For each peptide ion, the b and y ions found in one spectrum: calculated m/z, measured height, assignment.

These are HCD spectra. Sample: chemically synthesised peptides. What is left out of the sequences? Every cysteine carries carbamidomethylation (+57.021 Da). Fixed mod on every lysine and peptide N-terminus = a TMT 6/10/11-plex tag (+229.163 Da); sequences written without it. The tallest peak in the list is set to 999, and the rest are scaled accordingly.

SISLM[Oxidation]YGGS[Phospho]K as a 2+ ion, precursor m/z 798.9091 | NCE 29
317.202,649 "b1"
376.276,999 "y1"
430.286,669 "b2"
517.318,490 "b3"
543.274,30 "y2"
630.402,589 "b4"
657.317,110 "y4"
777.438,290 "b5"
820.380,120 "y5"
940.501,140 "b6"
997.523,40 "b7"
1167.532,40 "y8"

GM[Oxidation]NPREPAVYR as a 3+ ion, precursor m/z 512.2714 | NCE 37
175.119,539 "y1"
287.192,50 "b1"
303.174,120 "y5^2"
338.182,90 "y2"
401.216,40 "b5^2"
434.227,80 "b2"
437.251,100 "y3"
465.737,60 "b6^2"
494.272,300 "y8^2"
508.288,150 "y4"
514.263,10 "b7^2"
548.270,120 "b3"
549.782,160 "b8^2"
551.294,230 "y9^2"
599.316,150 "b9^2"
605.341,999 "y5"
680.848,20 "b10^2"
734.383,280 "y6"

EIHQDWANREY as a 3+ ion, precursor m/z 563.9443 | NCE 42
182.081,30 "y1"
305.182,60 "b3^2"
359.213,999 "b1"
369.211,50 "b4^2"
426.724,130 "b5^2"
467.225,40 "y3"
472.297,899 "b2"
555.282,20 "b7^2"
581.268,100 "y4"
609.356,260 "b3"
652.305,270 "y5"
737.414,10 "b4"
838.384,370 "y6"
852.441,40 "b5"
953.411,160 "y7"
1081.470,60 "y8"

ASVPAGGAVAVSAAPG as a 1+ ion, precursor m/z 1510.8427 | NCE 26
388.239,30 "b2"
487.308,180 "b3"
584.361,10 "b4"
655.398,60 "b5"
712.419,30 "b6"
769.441,30 "b7"
840.478,90 "b8"
939.546,230 "b9"
1010.583,230 "b10"
1024.542,130 "y13"
1109.652,440 "b11"
1196.684,150 "b12"
1267.721,280 "b13"
1338.758,999 "b14"

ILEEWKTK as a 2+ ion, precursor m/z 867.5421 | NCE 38
343.254,999 "b1"
376.276,400 "y1"
456.338,370 "b2"
477.323,400 "y2"
510.834,170 "y4^2"
575.355,110 "y5^2"
585.381,470 "b3"
629.384,80 "b6^2"
639.877,40 "y6^2"
679.908,30 "b7^2"
696.419,150 "y7^2"
714.424,490 "b4"
834.581,250 "y3"
900.503,140 "b5"
1020.661,260 "y4"
1149.703,190 "y5"
1257.761,110 "b6"
1278.746,170 "y6"
1358.808,40 "b7"
1391.830,210 "y7"

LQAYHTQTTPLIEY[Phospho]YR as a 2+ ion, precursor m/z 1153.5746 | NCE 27
175.119,320 "y1"
338.182,100 "y2"
343.254,380 "b1"
471.313,390 "b2"
542.350,460 "b3"
581.212,310 "y3"
705.413,639 "b4"
710.255,340 "y4"
823.339,190 "y5"
842.472,480 "b5"
943.520,310 "b6"
982.451,160 "y15^2"
1033.475,999 "y7"
1066.519,90 "b15^2"
1071.578,250 "b7"
1134.523,290 "y8"
1172.626,220 "b8"
1235.571,240 "y9"
1273.674,420 "b9"
1464.677,370 "y11"
1483.811,110 "b11"
1596.895,150 "b12"
1601.736,280 "y12"
1725.937,170 "b13"
1764.799,190 "y13"

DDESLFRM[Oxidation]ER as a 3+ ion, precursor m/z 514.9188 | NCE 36
175.119,760 "y1"
304.162,152 "y2"
345.197,174 "b1"
451.197,65 "y3"
460.224,999 "b2"
477.745,152 "y7^2"
542.266,152 "y8^2"
546.780,239 "b7^2"
589.267,782 "b3"
599.780,65 "y9^2"
620.297,22 "b8^2"
676.299,999 "b4"
684.819,87 "b9^2"
789.383,391 "b5"
936.451,109 "b6"
954.483,22 "y7"

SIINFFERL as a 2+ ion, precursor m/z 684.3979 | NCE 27
132.102,20 "y1"
288.203,649 "y2"
317.202,370 "b1"
417.246,50 "y3"
430.286,400 "b2"
543.370,300 "b3"
564.314,50 "y4"
618.851,999 "b8^2"
657.413,360 "b4"
711.382,60 "y5"
804.482,330 "b5"
825.425,150 "y6"
938.509,180 "y7"
951.550,160 "b6"
1051.594,90 "y8"
1080.593,270 "b7"

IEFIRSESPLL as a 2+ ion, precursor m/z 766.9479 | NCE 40
132.102,70 "y1"
245.186,300 "y2"
342.239,420 "y3"
343.254,749 "b1"
429.271,110 "y4"
444.779,360 "b5^2"
472.297,859 "b2"
488.295,120 "b6^2"
552.816,470 "b7^2"
596.332,240 "b8^2"
619.365,999 "b3"
644.859,140 "b9^2"
701.401,150 "b10^2"
732.449,519 "b4"
801.446,130 "y7"
888.550,30 "b5"
914.531,90 "y8"
1061.599,220 "y9"
1104.625,60 "b7"
1190.642,370 "y10"
1191.657,180 "b8"